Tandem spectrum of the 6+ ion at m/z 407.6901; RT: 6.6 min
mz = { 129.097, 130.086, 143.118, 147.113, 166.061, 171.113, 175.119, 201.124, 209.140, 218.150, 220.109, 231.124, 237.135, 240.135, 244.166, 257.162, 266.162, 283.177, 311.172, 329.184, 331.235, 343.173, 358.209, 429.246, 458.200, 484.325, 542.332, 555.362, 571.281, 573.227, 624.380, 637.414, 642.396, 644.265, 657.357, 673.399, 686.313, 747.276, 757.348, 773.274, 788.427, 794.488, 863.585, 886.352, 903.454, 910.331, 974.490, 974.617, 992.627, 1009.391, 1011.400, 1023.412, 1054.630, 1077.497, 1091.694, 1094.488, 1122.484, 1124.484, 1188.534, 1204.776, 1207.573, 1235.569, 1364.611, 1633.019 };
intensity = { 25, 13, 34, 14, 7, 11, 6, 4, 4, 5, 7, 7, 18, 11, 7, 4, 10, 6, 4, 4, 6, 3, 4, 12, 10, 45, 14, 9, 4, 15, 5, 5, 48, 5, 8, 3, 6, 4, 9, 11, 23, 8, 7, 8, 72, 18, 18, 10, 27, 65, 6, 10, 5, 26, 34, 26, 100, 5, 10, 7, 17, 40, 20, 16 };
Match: VHKECCHGDLLECADDRADLAK
Chance of being right: 0.99
Mods: none
Chemical formula: C99H161N31O35S3
Monoisotopic mass: 2440.0933 Da
Error: +1.5 ppm
Explained intensity: 50%
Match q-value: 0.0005
From protein: Albumin (ALB, P02769)
Protein positions: 264-285
Neutral mass: 2440.097 Da
Peak annotations: y1-NH3 = 130.086, y1 = 147.113, y2-NH3 = 201.124, a2 = 209.140, y2 = 218.150, b2 = 237.135, int HK = 266.162, y3 = 331.235, int DRA = 343.173, int ADDR = 458.200, y6 = 673.399, y7 = 788.427, y8 = 903.454, y9 = 974.490, b9 = 1009.391, y10 = 1077.497, y20-NH3++ = 1094.488, b10 = 1122.484, y11-H2O = 1188.534, a11 = 1207.573, b11 = 1235.569, b12 = 1364.611
Looks chimeric with: GLSAPIVR (2+, m/z 406.75): b2 = 171.113, y1 = 175.119, b4 = 329.184, y4 = 484.325, y5 = 555.362, y6 = 642.396

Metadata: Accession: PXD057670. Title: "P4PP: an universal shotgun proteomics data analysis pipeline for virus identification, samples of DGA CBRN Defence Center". Recorded for this sample: strain: Vero; material: cell culture supernatant; extract: SP3 bead-based trypsin digest. Digest: trypsin. The instrument was Q Exactive.